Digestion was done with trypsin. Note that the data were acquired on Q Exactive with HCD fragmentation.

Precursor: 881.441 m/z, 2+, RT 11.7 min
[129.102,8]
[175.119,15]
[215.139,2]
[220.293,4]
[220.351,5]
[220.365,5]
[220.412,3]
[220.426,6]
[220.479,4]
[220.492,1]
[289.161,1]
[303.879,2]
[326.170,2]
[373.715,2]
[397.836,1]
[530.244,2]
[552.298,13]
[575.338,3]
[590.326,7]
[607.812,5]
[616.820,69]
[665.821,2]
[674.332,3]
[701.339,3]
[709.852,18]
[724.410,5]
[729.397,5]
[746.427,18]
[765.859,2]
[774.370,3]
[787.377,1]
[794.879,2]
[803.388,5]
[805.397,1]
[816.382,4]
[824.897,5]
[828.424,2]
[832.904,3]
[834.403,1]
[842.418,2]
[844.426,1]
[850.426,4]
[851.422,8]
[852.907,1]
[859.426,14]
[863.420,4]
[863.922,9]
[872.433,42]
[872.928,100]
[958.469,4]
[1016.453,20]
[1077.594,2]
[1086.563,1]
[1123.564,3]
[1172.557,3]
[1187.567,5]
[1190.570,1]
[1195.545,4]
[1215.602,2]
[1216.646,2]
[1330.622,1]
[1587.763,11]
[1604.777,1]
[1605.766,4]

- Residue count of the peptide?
  Residue count: 15.

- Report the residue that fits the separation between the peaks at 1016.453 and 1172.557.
  Gap 156.104: arginine (R), residue mass 156.101.

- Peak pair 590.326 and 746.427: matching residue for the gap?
  The difference is 156.101, which corresponds to arginine (R), residue mass 156.101.

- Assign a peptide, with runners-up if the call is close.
  ITEADEKNDRTSLNR, 0.99

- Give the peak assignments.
  175.119 (y1), 215.139 (b2), 289.161 (y2), 326.170 (b3-H2O), 530.244 (b5), 552.298 (y9++), 590.326 (y5), 607.812 (y10-H2O++), 616.820 (y10++), 665.821 (y11-NH3++), 674.332 (y11++), 701.339 (y12-NH3++), 709.852 (y12++), 729.397 (y6-NH3), 746.427 (y6), 765.859 (y13-NH3++), 774.370 (y13++), 787.377 (b7), 816.382 (y14-NH3++), 824.897 (y14++), 844.426 (y7-NH3), 872.433 (p-H2O++), 872.928 (p-NH3++), 958.469 (y8-NH3), 1016.453 (b9), 1086.563 (y9-NH3), 1172.557 (b10), 1215.602 (y10-NH3), 1330.622 (y11-NH3), 1587.763 (b14)

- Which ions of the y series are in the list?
  y1, y2, y5, y6, y9, y10, y11, y12, y13 and y14.